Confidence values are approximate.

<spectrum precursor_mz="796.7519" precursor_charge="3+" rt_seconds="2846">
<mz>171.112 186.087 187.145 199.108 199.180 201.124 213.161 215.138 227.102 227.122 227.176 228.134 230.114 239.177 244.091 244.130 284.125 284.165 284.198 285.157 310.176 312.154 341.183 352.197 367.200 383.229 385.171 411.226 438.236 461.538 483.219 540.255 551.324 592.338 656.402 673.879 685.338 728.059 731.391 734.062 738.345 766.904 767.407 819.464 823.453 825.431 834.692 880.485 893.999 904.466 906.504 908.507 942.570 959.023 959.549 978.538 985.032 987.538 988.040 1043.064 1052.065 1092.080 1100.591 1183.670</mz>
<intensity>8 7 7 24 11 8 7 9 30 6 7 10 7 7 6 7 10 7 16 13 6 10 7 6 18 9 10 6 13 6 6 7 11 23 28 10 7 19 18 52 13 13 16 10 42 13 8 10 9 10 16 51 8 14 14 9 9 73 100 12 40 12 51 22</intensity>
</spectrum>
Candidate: TSPEGTGIIAGGPSRDVLELAGYK
P(correct): 99%
Formula: C104H170N28O36 | Monoisotopic mass: 2387.2333 Da | Mass error: +0.3 ppm | Explained intensity: 56% | Bond coverage: 12 of 23 | Organism: Anaerostipes caccae
Ions assigned: 310.176 y2, 367.200 y3, 438.236 y4, 551.324 y5, 731.391 y14++, 766.904 y15++, 823.453 y16++, 908.507 y18++, 959.023 y19++, 987.538 y20++, 1052.065 y21++, 1100.591 y22++, 734.062 y22+++, 978.538 y20-H2O++, 1043.064 y21-H2O++, 1092.080 y22-NH3++, 186.087 internal AGG, 284.125 internal PEG, 284.198 internal GII, 385.171 internal PEGT, 767.407 y15++ 13C, 988.040 y20++ 13C

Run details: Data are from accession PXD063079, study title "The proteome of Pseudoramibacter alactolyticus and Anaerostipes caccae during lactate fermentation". Species listed for the study: Anaerostipes caccae and Pseudoramibacter alactolyticus. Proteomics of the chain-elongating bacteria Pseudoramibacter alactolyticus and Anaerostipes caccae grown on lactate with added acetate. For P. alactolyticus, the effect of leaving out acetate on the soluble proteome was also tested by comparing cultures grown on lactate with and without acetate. The sample: material: cells; time: mid-exponential phase. Cleavage enzyme: trypsin. Fragmentation: HCD; instrument: Q Exactive.